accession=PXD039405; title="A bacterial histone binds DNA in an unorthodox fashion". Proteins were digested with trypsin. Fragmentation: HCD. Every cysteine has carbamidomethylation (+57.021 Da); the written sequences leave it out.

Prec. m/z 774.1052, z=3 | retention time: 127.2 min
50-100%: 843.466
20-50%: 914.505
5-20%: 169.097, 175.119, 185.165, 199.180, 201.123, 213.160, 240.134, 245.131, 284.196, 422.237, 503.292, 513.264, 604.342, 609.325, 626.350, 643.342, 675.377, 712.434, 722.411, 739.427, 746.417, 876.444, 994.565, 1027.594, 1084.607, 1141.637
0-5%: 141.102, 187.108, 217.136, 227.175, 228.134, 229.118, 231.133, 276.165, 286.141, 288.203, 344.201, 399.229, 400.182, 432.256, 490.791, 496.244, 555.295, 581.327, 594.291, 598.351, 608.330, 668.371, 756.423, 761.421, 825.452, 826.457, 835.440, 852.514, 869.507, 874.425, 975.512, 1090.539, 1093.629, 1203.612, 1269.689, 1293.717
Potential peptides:
1. LINDGLIIGAAGAGGLAPAATAGSLR	0.99
Modifications: none
Elemental formula: C101H174N30O32
Monoisotopic mass: 2319.2910 Da
Precursor mass error: +1.2 ppm
Share of listed intensity explained: 69%
Bonds covered: 18 of 25
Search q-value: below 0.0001
Taxon: Bdellovibrio bacteriovorus
Matched peaks: int AP-CO 141.102; int AP 169.097; y1 175.119; a2 199.180; int SL 201.123; b2 227.175; int IN 228.134; int APA 240.134; int GLI 284.196; int DGL 286.141; y2 288.203; int INDG 400.182; y9++ 422.237; y4 432.256; b5-NH3 496.244; y5 503.292; b5 513.264; y6 604.342; b6-NH3 609.325; b6 626.350; y7 675.377; b7-NH3 722.411; b7 739.427; y8 746.417; y9-H2O 825.452; y9-H2O M+1 826.457; y9 843.466; b8 852.514; y10 914.505; y11 1027.594; y12 1084.607; y13 1141.637; y15 1269.689; b15 1293.717